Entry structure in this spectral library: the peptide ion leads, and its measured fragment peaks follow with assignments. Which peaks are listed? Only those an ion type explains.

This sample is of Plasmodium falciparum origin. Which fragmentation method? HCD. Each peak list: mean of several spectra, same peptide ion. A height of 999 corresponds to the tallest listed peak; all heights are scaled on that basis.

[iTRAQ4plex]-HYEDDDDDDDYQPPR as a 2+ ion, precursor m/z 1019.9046
(1758.641, 326) [y14+ 13C] (1757.636, 262) [y14+] (1595.591, 123) [y13+ 13C] (1594.566, 204) [y13+] (1576.570, 86) [y13-H2O+] (1466.536, 128) [y12+ 13C] (1465.534, 99) [y12+] (1379.456, 146) [b10+] (1350.506, 221) [y11+] (1235.480, 488) [y10+]
(1149.408, 159) [b8+] (1120.454, 353) [y9+] (1034.383, 75) [b7+] (1011.402, 133) [precursor-H2O++ 13C] (1010.898, 87) [precursor-H2O++] (1005.425, 452) [y8+] (919.351, 204) [b6+] (890.399, 504) [y7+] (804.326, 218) [b5+] (775.371, 536) [y6+]
(689.300, 353) [b4+] (660.345, 999) [y5+] (574.276, 99) [b3+] (369.224, 942) [y3+] (352.197, 575) [y3-NH3+] (282.167, 213) [b1+] (272.172, 86) [y2+] (255.145, 130) [y2-NH3+] (254.173, 70) [a1+] (175.118, 86) [y1+]
(145.109, 365) [whole tag] (110.071, 72) [imm. H]
Certainty: 0.99

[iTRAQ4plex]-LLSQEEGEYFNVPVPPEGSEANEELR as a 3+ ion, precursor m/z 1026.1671
(1523.739, 270) [y14+] (1454.700, 76) [b11+] (1340.653, 63) [b10+] (1327.614, 366) [y12+] (1322.644, 63) [b10-H2O+] (1230.563, 175) [y11+] (1193.586, 272) [b9+] (1175.583, 246) [b9-H2O+] (1133.510, 104) [y10+] (1030.521, 575) [b8+]
(1004.464, 163) [y9+] (1002.526, 61) [a8+] (901.478, 95) [b7+] (844.457, 218) [b6+] (731.366, 102) [y6+] (715.417, 179) [b5+] (664.312, 999) [y12++] (615.785, 259) [y11++] (586.375, 90) [b4+] (371.278, 74) [b2+]
(350.136, 75) [int GEY] (288.205, 119) [y2+] (262.120, 100) [int FN] (258.195, 93) [b1+] (244.093, 63) [int NE] (227.103, 69) [int PE] (216.098, 78) [int SQ] (198.087, 66) [int SQ-H2O] (197.129, 102) [int VP] (187.072, 79) [int EG]
(175.120, 148) [y1+] (169.134, 107) [int VP-CO] (145.109, 138) [whole tag] (136.076, 657) [imm. Y] (102.055, 73) [imm. E] (101.071, 75) [imm. Q]
Certainty: 0.99

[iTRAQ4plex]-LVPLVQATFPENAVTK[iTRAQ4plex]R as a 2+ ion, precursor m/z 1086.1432
(1604.886, 56) [y13+] (1505.822, 254) [y12+] (1488.798, 88) [y12-NH3+] (1487.813, 44) [y12-H2O+] (1377.759, 270) [y11+] (1306.724, 257) [y10+] (1205.677, 239) [y9+] (1095.671, 47) [b9-H2O+] (1077.641, 62) [precursor-NH3++] (1058.609, 730) [y8+]
(1041.582, 107) [y8-NH3+] (966.612, 49) [b8+] (961.556, 42) [y7+] (957.554, 70) [y16++] (948.603, 93) [b8-H2O+] (908.017, 640) [y15++] (899.508, 86) [y15-NH3++] (899.013, 52) [y15-H2O++] (865.563, 138) [b7+] (832.513, 170) [y6+]
(815.489, 48) [y6-NH3+] (802.950, 96) [y13++] (794.527, 188) [b6+] (753.416, 58) [y12++] (744.905, 41) [y12-NH3++] (718.471, 61) [y5+] (666.468, 432) [b5+] (647.434, 64) [y4+] (638.473, 112) [a5+] (610.357, 69) [int PLVQAT]
(567.399, 701) [b4+] (548.365, 147) [y3+] (539.405, 164) [a4+] (531.339, 47) [y3-NH3+] (529.807, 44) [y8++] (509.309, 138) [int PLVQA] (447.317, 67) [y2+] (438.271, 206) [int PLVQ] (357.262, 999) [b2+] (329.267, 129) [a2+]
(310.213, 193) [int VPL] (258.194, 828) [b1+] (230.198, 208) [a1+] (228.135, 61) [int VQ] (211.144, 359) [int PL] (183.149, 210) [int PL-CO] (175.119, 134) [y1+] (145.108, 314) [whole tag]
Certainty: 0.99

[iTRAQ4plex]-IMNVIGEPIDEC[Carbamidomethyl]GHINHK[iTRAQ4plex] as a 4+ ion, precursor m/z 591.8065
(1009.512, 33) [y7+] (901.492, 52) [b7+] (849.480, 85) [y6+] (792.459, 45) [y5+] (772.452, 110) [b6+] (732.363, 278) [y11++] (723.852, 38) [y11-NH3++] (723.359, 25) [y11-H2O++] (715.430, 90) [b5+] (683.836, 135) [y10++]
(655.401, 155) [y4+] (638.375, 25) [y4-NH3+] (627.294, 489) [y9++] (618.783, 61) [y9-NH3++] (602.345, 999) [b4+] (574.350, 287) [a4+] (569.781, 139) [y8++] (560.775, 119) [y8-H2O++] (542.317, 274) [y3+] (525.289, 84) [y3-NH3+]
(505.259, 97) [y7++] (503.277, 869) [b3+] (496.749, 34) [y7-NH3++] (488.578, 87) [y11+++] (475.282, 86) [a3+] (455.214, 28) [int EPID] (428.274, 245) [y2+] (410.263, 36) [y2-H2O+] (396.734, 49) [y5++] (389.233, 62) [b2+]
(326.171, 101) [int PID] (291.215, 685) [y1+] (258.193, 195) [b1+] (245.077, 24) [int DE] (230.198, 121) [a1+] (229.118, 24) [int ID] (211.144, 60) [int PI] (195.087, 29) [int GH] (187.071, 65) [int GE] (183.149, 290) [int PI-CO]
(145.109, 529) [whole tag] (110.071, 180) [imm. H]
Certainty: 0.99

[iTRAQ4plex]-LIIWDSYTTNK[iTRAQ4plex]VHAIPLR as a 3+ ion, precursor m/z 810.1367
(1086.112, 352) [y17++] (1029.570, 450) [y16++] (973.027, 789) [y15++] (964.516, 186) [y15-NH3++] (879.986, 372) [y14++] (822.474, 747) [y13++] (812.454, 122) [b11++] (805.510, 265) [y7+] (804.467, 129) [precursor-NH3+++] (785.469, 224) [b5+]
(778.956, 110) [y12++] (706.437, 632) [y6+] (697.425, 176) [y11++] (646.898, 148) [y10++] (569.377, 326) [y5+] (498.340, 207) [y4+] (484.363, 619) [b3+] (456.368, 130) [a3+] (385.256, 879) [y3+] (371.278, 999) [b2+]
(368.230, 244) [y3-NH3+] (343.284, 107) [a2+] (258.194, 915) [b1+] (230.199, 343) [a1+] (227.176, 161) [int II] (209.104, 148) [int HA] (199.181, 160) [int II-CO] (175.119, 628) [y1+] (159.092, 183) [imm. W] (145.109, 754) [whole tag]
(136.076, 339) [imm. Y] (110.072, 500) [imm. H]
Certainty: 0.99